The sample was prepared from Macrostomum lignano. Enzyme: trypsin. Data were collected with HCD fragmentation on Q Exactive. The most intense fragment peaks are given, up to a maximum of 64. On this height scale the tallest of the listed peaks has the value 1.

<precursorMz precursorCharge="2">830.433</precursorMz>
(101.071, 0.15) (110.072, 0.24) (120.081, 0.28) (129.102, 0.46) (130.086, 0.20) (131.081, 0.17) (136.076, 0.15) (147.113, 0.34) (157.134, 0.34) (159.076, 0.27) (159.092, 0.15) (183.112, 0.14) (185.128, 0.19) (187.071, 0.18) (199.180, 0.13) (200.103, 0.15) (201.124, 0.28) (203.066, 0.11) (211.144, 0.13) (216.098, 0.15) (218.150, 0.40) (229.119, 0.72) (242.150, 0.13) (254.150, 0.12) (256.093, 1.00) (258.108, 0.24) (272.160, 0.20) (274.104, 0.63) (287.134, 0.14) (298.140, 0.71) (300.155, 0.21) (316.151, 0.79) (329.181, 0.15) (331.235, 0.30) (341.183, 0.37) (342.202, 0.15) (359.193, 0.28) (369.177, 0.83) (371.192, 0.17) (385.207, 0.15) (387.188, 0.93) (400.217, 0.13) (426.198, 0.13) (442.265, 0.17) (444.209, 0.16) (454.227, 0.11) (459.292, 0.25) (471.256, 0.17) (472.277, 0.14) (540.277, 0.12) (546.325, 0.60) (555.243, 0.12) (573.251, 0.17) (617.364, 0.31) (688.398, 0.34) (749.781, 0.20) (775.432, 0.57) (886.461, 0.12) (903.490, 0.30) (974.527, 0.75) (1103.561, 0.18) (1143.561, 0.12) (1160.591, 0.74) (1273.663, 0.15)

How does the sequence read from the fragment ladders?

The precursor m/z of 830.433 at charge 2+ translates to a neutral mass of 1658.851 Da.

For the y series, read from the C-terminus and start from water plus a proton (19.018):
y1 147.113: +128.095 = K
y2 218.150: +71.037 = A
y3 331.235: +113.085 = L/I
y4 459.292: +128.057 = Q
y5 546.325: +87.033 = S
y6 617.364: +71.039 = A
y7 688.398: +71.034 = A
y8 775.432: +87.034 = S
y9 903.490: +128.058 = Q
y10 974.527: +71.037 = A
y11 1103.561: +129.034 = E
y12 1160.591: +57.030 = G
y13 1273.663: +113.072 = L/I
Gap between the last y ion and the whole peptide (MH+): 386.20 = an unresolved gap

Reading from the N-terminal end, the b series starts at a proton (1.007):
b2 229.119: +228.112 = perhaps D + L/I, or E + V, or M + P (order unknown)
b3 316.151: +87.032 = S
b4 387.188: +71.037 = A

What the steps support is {228.112}SALGEAQSAASQLAK; they leave the rest open. Read L as L or I.

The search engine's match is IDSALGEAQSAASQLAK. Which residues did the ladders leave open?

228.112: ID, 228.111 by calculation
Total: 1658.848 Da calculated, 1658.851 Da from the precursor.

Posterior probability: 0.99
Explained peaks:
Q immonium	101.071
y1-H2O	129.102
y1-NH3	130.086
SA-CO internal	131.081
y1	147.113
AL-CO internal	157.134
SA internal	159.076
AL internal	185.128
GE internal	187.071
AQ internal	200.103
a2	201.124
DS internal	203.066
QS internal	216.098
y2	218.150
b2	229.119
QL internal	242.150
SAL-H2O internal	254.150
DSA-H2O internal	256.093
GEA internal	258.108
SAL internal	272.160
DSA internal	274.104
AQS internal	287.134
b3-H2O	298.140
LGE internal	300.155
b3	316.151
SQL internal	329.181
y3	331.235
a4	359.193
b4-H2O	369.177
ALGE internal	371.192
b4	387.188
ASQL internal	400.217
y4-NH3	442.265
y4	459.292
y5	546.325
y6	617.364
y7	688.398
y8	775.432
y9-NH3	886.461
y9	903.490
y10	974.527
y11	1103.561
y12-NH3	1143.561
y12	1160.591
y13	1273.663